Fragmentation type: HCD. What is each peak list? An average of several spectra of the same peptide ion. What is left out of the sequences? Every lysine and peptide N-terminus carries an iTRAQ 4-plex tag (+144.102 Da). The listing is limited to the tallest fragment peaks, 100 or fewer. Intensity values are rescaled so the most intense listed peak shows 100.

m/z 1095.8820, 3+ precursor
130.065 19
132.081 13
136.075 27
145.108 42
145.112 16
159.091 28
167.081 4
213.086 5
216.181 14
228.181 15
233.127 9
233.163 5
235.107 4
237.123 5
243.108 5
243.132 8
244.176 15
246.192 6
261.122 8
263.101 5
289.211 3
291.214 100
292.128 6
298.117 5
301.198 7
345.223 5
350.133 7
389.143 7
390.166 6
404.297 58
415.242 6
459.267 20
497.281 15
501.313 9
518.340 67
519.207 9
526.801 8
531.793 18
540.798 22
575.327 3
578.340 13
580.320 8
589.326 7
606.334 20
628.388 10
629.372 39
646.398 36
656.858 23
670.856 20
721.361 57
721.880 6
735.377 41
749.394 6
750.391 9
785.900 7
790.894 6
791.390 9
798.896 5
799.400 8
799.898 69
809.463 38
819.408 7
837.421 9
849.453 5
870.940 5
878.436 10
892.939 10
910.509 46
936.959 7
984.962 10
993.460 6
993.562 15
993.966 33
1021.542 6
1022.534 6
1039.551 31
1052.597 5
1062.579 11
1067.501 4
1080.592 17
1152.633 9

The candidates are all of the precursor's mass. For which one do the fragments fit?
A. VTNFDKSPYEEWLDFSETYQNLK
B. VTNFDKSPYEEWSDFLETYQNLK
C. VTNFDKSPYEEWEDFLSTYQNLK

The answer is B.

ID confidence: 0.99
Ions assigned:
291.214  y1
404.297  y2
518.340  y3
646.398  y4
809.463  y5
910.509  y6
1039.551  y7
1152.633  y8
244.176  b1
345.223  b2
459.267  b3
606.334  b4
721.361  b5
993.562  b6
497.281  b6²⁺
1080.592  b7
540.798  b7²⁺
589.326  b8²⁺
670.856  b9²⁺
735.377  b10²⁺
799.898  b11²⁺
892.939  b12²⁺
993.966  b14²⁺
1067.501  b15²⁺
501.313  y3-NH3
628.388  y4-H2O
629.372  y4-NH3
1021.542  y7-H2O
1062.579  b7-H2O
531.793  b7-H2O²⁺
580.320  b8-H2O²⁺
790.894  b11-H2O²⁺
791.390  b11-NH3²⁺
984.962  b14-H2O²⁺
216.181  a1
578.340  a4
1052.597  a7
233.127  internal-PY-CO
235.107  internal-FD-CO
243.108  internal-QN
243.132  internal-LE
261.122  internal-PY
263.101  internal-FD
292.128  internal-YQ
350.133  internal-SDF
389.143  internal-WSD
390.166  internal-PYE
519.207  internal-PYEE
136.075  imm(Y)
159.091  imm(W)
145.108  tag ion
1022.534  y7-H2O 13C